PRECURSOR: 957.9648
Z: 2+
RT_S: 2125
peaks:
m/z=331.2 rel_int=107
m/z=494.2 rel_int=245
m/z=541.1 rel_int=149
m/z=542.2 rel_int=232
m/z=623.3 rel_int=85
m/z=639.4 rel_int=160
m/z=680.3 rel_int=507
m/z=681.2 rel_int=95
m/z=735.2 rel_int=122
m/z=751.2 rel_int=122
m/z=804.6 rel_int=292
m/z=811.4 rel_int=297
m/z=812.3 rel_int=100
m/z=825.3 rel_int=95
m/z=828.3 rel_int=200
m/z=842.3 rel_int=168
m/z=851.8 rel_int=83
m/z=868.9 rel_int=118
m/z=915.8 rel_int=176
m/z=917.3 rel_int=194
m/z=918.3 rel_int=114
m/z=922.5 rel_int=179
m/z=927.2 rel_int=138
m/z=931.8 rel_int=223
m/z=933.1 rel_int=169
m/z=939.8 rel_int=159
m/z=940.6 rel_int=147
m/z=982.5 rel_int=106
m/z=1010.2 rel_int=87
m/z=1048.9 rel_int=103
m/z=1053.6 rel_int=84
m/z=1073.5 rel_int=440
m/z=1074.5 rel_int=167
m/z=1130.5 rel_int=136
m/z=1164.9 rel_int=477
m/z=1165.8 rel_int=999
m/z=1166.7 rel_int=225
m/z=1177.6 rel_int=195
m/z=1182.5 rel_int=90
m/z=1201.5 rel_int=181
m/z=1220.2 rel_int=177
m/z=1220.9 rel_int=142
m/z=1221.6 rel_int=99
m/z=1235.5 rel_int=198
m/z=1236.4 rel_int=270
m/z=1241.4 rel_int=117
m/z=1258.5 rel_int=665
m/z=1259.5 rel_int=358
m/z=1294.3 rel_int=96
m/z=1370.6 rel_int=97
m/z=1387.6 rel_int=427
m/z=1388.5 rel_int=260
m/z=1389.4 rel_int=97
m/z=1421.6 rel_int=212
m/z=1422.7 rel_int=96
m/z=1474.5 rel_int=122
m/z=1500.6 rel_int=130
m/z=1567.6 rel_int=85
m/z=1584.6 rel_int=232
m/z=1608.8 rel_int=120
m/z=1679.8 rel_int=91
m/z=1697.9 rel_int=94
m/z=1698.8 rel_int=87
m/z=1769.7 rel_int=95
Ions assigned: 331.2 y3; 494.2 y4; 623.3 y5; 680.3 y6; 681.2 y6 M+1; 811.4 y7; 812.3 y7 M+1; 825.3 b8-NH3; 842.3 b8; 1073.5 y9; 1074.5 y9 M+1; 1201.5 y10; 1235.5 b11; 1258.5 y11; 1259.5 y11 M+1; 1370.6 y12-NH3; 1387.6 y12; 1388.5 y12 M+1; 1421.6 b13; 1422.7 b13 M+1; 1500.6 y13; 1567.6 b14-NH3; 1584.6 b14
Call: TLAELEGQDFMGEYLAK
How sure: confident
Mods: none | Monoisotopic mass: 1913.9081 Da | Bond coverage: 10 of 16

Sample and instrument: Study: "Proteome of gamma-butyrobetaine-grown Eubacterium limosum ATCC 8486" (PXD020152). Taxon: Eubacterium limosum. Recorded for this sample: strain: ATCC 8486; genome: CP019962.1; material: cells; treatment: gamma-butyrobetaine as growth substrate; dose: 50 mM; medium: defined anaerobic low salt medium. The peptides result from digestion with trypsin. Mass spectrometer: Orbitrap Fusion. The fragment scans are low resolution (about ±0.5 m/z).